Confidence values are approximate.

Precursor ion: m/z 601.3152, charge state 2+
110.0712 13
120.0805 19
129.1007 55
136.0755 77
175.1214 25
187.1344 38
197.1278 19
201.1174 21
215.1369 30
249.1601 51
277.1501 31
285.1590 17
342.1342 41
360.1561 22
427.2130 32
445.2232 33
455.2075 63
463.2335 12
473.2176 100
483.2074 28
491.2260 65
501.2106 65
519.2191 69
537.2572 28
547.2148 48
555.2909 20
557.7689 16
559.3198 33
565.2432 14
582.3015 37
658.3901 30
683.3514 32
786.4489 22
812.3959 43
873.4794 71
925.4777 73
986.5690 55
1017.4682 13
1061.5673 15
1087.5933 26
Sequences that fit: {"LYLETPYFR": "99%"}
Explained intensity: 27%; Cleavages seen: 5 of 8; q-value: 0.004; Neutral mass: 1200.616 Da
Matched peaks: 120.0805 = imm(F), 136.0755 = imm(Y), 175.1214 = y1, 249.1601 = a2, 277.1501 = b2, 463.2335 = y7^2, 582.3015 = y4, 683.3514 = y5, 812.3959 = y6, 925.4777 = y7

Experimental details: Proteins were proteolysed with trypsin.